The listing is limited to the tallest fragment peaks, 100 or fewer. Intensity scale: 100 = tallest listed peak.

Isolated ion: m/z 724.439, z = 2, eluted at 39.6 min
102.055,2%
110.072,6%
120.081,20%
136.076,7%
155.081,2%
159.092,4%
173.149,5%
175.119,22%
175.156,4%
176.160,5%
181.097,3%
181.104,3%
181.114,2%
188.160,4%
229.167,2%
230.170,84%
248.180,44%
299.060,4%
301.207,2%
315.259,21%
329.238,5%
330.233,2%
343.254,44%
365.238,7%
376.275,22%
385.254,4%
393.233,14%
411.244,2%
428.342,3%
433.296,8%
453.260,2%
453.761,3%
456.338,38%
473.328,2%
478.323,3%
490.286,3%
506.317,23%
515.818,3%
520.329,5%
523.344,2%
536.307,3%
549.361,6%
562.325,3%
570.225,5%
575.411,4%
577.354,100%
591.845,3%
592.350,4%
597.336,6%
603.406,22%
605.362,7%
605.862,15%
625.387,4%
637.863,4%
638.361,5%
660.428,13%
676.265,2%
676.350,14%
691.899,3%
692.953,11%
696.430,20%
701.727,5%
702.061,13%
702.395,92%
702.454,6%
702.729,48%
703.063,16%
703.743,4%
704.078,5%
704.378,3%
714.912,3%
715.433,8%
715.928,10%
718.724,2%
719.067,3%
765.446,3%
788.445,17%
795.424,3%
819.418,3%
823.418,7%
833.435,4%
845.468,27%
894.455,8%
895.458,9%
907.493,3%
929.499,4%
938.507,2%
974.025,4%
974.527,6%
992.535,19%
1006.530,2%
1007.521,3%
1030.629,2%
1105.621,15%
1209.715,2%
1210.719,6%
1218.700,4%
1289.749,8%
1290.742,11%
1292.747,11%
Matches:
1) [TMT6plex]-LIFGPNGSGK[TMT6plex] - 70%
2) [TMT6plex]-ILFGPNGSGK[TMT6plex] - 30%
Observed mass: 1446.863 Da
Fragment ions, assuming the first: 120.08 is imm(F), 230.17 is whole tag, 315.26 is a1, 343.25 is b1, 376.28 is y1, 428.34 is a2, 433.30 is y2, 456.34 is b2, 520.33 is y3, 575.41 is a3, 577.35 is y4, 603.41 is b3, 660.43 is b4, 715.43 is precursor-H2O^2+, 715.93 is precursor-NH3^2+, 788.45 is y6, 845.47 is y7, 974.53 is y8-H2O, 992.54 is y8, 1105.62 is y9

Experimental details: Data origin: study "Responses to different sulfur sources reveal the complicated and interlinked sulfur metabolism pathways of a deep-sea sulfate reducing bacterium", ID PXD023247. The sample was sourced from Oceanidesulfovibrio marinus. Peptides were produced with trypsin as the protease. Peptides were fragmented with HCD and the spectra were recorded on Q Exactive Plus.